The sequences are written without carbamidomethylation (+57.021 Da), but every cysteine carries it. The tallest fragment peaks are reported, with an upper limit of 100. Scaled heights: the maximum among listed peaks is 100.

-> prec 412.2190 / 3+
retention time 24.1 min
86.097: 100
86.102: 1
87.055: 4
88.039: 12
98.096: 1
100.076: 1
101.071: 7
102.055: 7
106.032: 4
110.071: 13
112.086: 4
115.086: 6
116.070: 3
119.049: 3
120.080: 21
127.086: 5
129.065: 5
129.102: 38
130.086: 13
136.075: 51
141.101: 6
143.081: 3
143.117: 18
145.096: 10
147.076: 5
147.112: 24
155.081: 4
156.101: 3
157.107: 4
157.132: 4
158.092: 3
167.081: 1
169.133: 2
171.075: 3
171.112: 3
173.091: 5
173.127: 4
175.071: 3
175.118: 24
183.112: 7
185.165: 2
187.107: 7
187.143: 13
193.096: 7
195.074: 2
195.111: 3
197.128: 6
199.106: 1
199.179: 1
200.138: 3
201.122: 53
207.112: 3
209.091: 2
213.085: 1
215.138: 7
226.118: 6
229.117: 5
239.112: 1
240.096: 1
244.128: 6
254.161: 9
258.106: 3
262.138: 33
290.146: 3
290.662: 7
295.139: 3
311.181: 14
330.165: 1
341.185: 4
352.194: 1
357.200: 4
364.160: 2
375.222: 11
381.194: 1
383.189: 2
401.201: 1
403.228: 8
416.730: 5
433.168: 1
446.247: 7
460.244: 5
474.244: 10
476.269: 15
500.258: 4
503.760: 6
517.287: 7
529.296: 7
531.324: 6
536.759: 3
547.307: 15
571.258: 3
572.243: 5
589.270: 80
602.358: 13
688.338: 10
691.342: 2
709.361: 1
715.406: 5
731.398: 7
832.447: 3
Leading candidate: RPGYDVATLDK
Probability: 99%
Other candidates: -
Chemical formula: C54H87N15O18; Calculated monoisotopic mass: 1233.6354 Da; Precursor mass error: -0.1 ppm; Intensity explained: 67%; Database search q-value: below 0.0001; Source protein: phosphoserine transaminase (PTTT1_LOCUS269, A0A8J9WZU8); Protein's organism: Phaeodactylum tricornutum; Order not fixed by the main ion series: R1-P2
Annotated peaks: 147.112 y1 +K | 262.138 y2 +D | 375.222 y3 +L | 476.269 y4 +T | 547.307 y5 +A | 254.161 b2 +RP | 311.181 b3 +G | 474.244 b4 +Y | 589.270 b5 +D | 295.139 b5++ | 688.338 b6 +V | 129.102 y1-H2O | 130.086 y1-NH3 | 244.128 y2-H2O | 529.296 y5-H2O | 571.258 b5-H2O | 572.243 b5-NH3 | 446.247 a4 | 127.086 PG-CO internal | 143.117 VA-CO internal | 145.096 AT-CO internal | 155.081 PG internal | 171.112 VA internal | 173.091 AT internal | 187.143 TL-CO internal | 197.128 TL-H2O internal | 201.122 LD-CO internal | 215.138 TL internal | 229.117 LD internal | 330.165 TLD internal | 401.201 ATLD internal | 433.168 PGYD internal | 86.097 imm L/I | 88.039 imm D | 112.086 imm R-NH3 | 136.075 imm Y

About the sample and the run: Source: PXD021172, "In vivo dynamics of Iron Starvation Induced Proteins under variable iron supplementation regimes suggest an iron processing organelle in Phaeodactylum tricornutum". Species of origin: Phaeodactylum tricornutum. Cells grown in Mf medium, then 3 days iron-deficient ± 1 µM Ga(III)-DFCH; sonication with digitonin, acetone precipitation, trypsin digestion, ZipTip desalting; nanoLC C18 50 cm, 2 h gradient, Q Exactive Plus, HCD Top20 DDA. Experimental condition: material: cells. The protease here was trypsin. Instrument used: Q Exactive Plus.